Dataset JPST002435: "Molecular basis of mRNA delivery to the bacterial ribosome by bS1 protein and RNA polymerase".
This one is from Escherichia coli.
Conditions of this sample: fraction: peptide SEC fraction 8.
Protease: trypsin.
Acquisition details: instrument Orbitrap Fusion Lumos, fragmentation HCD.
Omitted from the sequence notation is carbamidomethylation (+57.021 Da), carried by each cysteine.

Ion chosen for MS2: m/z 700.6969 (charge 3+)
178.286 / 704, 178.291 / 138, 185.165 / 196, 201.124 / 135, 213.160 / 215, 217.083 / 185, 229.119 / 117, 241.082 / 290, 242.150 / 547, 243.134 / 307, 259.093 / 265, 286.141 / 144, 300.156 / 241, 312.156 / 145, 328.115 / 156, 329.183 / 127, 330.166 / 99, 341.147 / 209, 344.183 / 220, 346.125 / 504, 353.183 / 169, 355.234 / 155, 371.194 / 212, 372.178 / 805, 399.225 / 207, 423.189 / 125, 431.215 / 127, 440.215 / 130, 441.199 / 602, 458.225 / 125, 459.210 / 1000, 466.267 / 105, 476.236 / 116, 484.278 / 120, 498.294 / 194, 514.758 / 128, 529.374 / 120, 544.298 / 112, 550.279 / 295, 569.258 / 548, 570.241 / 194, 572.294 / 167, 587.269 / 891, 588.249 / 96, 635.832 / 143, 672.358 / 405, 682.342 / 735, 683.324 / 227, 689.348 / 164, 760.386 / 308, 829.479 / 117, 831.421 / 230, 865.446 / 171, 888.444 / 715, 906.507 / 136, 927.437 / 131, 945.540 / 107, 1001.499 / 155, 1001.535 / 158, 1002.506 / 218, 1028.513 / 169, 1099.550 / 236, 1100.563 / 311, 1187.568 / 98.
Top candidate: LQISFFEYALGAAEDIANK
Assignment confidence: almost certain
Chemical formula: C97H146N22O30
Theoretical neutral mass: 2099.0575 Da
Error: +5.4 ppm
Backbone bonds with an ion: 9 of 18
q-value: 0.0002
Source protein: Inducible lysine decarboxylase (cadA, P0A9H4)
Residues: 98-116
Precursor neutral mass: 2099.069 Da
Order not shown by the fragments: L1-Q2, S4-E7, E14-K19
Fragment annotation: 689.35 [y_6], 760.39 [y_7], 831.42 [y_8], 888.44 [y_9], 1001.54 [y_10], 242.15 [b_2], 355.23 [b_3], 865.45 [b_7], 1028.51 [b_8], 1099.55 [b_9], 300.16 [internal DIA], 329.18 [internal QIS], 1100.56 [b_9 isotope]